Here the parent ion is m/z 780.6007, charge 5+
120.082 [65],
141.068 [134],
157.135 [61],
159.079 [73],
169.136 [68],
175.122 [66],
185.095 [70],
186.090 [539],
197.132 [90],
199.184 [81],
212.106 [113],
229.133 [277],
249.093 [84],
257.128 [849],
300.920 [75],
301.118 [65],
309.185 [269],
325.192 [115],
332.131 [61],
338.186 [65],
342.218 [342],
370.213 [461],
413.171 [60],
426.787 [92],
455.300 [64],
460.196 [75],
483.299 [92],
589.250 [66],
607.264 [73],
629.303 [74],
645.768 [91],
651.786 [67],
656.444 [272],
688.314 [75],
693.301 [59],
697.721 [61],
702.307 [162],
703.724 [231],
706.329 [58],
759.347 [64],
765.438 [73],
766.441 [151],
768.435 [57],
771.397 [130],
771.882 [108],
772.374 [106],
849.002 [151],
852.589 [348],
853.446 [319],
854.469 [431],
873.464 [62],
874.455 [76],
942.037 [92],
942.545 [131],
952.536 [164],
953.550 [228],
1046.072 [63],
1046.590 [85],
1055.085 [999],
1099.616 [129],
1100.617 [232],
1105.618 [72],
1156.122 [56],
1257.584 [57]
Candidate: GGAAIIFADHGNSETM(ox)TTPEGEPHTAHTTVPVPVIVTK
Confidence: 90%
Modified residues: oxidation on M16
Theoretical neutral mass: 3897.9207 Da
Intensity explained: 48%
Cleavages seen: 10 of 37
Order not shown by the fragments: G1-A3, F7-T17, P19-E20, G21-E22, P23-V30, P31-V32, P33-K38
Peak identities: 1055.085 y20++, 257.128 b4, 186.090 b3, 370.213 b5, 342.218 a5, 229.133 a4, 656.444 y6, 703.724 y20+++, 849.002 y16++, 942.545 y18++ 13C, 426.787 y8++, 483.299 b6, 942.037 y18++, 1105.618 y21++, 120.082 Imm-F, 455.300 a6, 1046.072 y20-H2O++, 413.171 PEGE internal

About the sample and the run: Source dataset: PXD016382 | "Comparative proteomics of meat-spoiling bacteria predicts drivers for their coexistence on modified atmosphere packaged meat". Sample details: material: bacterial cells; medium: meat simulation medium; time: exponential growth phase. The digest was prepared with trypsin. Mass spectrometer: Q Exactive HF-X. Fragmentation method: HCD.